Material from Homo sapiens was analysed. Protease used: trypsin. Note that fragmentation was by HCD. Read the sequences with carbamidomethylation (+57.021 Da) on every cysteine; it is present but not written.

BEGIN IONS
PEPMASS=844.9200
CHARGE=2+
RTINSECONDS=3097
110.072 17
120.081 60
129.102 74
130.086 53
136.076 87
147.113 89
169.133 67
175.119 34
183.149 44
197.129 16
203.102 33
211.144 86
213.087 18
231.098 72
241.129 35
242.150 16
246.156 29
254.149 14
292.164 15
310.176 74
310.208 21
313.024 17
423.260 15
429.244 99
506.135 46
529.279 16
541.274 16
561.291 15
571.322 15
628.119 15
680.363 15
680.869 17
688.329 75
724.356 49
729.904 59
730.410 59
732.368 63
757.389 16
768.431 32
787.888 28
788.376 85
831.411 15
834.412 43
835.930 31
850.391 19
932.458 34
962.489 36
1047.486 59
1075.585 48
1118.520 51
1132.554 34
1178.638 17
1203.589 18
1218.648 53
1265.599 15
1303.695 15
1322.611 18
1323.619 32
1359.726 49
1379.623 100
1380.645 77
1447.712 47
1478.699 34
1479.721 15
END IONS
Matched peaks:
- 147.113: y1+ +K
- 429.244: y4+ +GPQ
- 688.329: y7+ +GSN(deam)
- 932.458: y9+ +LM
- 1047.486: y10+ +D
- 1118.520: y11+ +A
- 1265.599: y12+ +F
- 1322.611: y13+ +G
- 1379.623: y14+ +G
- 1478.699: y15+ +V
- 788.376: y16++ +P
- 211.144: b2+ +LP
- 310.208: b3+ +V
- 571.322: b6+ +GGF
- 757.389: b8+ +AD
- 129.102: y1-H2O+
- 130.086: y1-NH3+
- 183.149: a2+
- 835.930: precursor-H2O++
- 254.149: internal-PVG
- 529.279: internal-PVGGFA
- 120.081: imm F
Interpretation: LPVGGFADLMGSN(deam)GPQK
Assignment confidence: 99%
Elemental formula: C74H117N19O24S | Cleavages seen: 11 of 16 | From protein: E3 ubiquitin-protein ligase Itchy homolog (ITCH, Q96J02) | Measured neutral mass: 1687.825 Da | Order not shown by the fragments: L9-M10, G11-N13, G14-Q16